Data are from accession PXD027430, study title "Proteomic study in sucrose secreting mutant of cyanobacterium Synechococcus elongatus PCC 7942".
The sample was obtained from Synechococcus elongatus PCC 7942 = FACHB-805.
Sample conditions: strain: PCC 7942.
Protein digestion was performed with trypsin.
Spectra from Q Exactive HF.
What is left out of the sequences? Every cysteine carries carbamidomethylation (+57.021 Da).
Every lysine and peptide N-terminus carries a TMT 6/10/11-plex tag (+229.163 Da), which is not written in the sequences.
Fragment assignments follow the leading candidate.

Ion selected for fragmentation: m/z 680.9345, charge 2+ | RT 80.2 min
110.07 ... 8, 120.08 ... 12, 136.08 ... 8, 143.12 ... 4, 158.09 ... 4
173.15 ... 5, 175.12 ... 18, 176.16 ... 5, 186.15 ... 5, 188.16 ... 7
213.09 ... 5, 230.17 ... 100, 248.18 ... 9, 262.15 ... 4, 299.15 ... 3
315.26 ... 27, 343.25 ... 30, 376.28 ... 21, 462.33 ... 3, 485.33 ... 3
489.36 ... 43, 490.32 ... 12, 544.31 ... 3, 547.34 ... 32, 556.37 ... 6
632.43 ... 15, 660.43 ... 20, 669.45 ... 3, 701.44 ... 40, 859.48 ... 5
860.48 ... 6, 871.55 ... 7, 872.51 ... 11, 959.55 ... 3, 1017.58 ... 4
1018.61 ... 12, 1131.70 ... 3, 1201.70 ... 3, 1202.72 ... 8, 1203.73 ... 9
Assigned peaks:
immonium F	120.08
internal PD	213.09
cleaved tag	230.17
a1	315.26
b1	343.25
y1	376.28
a2	462.33
y2	489.36
b2	490.32
b3	547.34
a4	632.43
b4	660.43
y4	701.44
y6	871.55
b6	872.51
y7	1018.61
Possible sequences:
- IFGLPDLK [almost certain]
Theoretical neutral mass: 1359.8532 Da | Error: +0.9 ppm | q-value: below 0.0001